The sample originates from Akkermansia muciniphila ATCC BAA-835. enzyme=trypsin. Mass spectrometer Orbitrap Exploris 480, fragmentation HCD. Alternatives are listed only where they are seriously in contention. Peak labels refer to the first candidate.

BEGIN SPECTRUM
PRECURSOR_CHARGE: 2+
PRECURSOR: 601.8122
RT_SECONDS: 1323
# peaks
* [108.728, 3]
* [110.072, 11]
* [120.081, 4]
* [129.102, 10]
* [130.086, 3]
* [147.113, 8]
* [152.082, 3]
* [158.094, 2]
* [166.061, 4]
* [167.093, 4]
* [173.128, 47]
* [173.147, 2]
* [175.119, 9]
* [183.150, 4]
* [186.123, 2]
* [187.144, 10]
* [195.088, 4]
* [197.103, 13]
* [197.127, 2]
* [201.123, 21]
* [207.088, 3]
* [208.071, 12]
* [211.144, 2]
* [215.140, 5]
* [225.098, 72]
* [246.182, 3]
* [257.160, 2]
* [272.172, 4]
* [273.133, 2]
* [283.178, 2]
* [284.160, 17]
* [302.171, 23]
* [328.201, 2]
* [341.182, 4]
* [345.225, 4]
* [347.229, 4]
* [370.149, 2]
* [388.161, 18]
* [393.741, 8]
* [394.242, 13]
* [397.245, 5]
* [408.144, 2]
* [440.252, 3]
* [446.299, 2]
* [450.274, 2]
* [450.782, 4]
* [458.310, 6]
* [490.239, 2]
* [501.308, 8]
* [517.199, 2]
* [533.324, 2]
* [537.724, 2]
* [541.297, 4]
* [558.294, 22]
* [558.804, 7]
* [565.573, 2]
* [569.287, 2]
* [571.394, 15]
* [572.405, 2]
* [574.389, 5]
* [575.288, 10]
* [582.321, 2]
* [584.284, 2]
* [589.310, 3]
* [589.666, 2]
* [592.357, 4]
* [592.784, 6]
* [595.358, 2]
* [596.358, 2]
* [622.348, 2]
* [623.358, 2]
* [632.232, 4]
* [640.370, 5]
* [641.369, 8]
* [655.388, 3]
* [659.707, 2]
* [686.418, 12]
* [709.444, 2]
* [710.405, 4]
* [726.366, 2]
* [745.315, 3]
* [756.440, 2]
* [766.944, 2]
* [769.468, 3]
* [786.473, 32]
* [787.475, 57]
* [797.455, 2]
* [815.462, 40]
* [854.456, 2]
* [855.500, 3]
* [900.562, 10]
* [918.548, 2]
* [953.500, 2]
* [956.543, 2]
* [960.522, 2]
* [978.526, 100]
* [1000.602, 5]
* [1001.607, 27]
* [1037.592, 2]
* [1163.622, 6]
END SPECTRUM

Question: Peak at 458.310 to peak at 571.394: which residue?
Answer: That is a gap of 113.084, so it matches leucine or isoleucine (L/I) (residue mass 113.084).

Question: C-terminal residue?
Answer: It is arginine (R).

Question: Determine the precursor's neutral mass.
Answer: 1201.610 Da, which is the difference m/z − 1.00728 multiplied by 2.

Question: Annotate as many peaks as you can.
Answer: 175.119 is y1 +R; 345.225 is y3 +AV; 458.310 is y4 +I; 571.394 is y5 +I; 686.418 is y6 +D; 815.462 is y7 +E; 978.526 is y8 +Y; 558.294 is y9++ +H; 225.098 is b2 +SH; 388.161 is b3 +Y; 517.199 is b4 +E; 632.232 is b5 +D; 745.315 is b6 +I; 158.094 is y1-NH3; 257.160 is y2-NH3; 328.201 is y3-NH3; 797.455 is y7-H2O; 960.522 is y8-H2O; 207.088 is b2-H2O; 370.149 is b3-H2O; 197.103 is a2; 408.144 is int(YED); 110.072 is immonium H

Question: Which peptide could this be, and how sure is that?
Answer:
* SHYEDIIAVR, probability 0.99
Probable second peptide in the scan: SITLPDKVTVK/2 at m/z 600.86, with 147.113 is y1; 201.123 is b2; 246.182 is y2; 302.171 is b3; 347.229 is y3; 446.299 is y4; 574.389 is y5; 786.473 is y7; 1000.602 is y9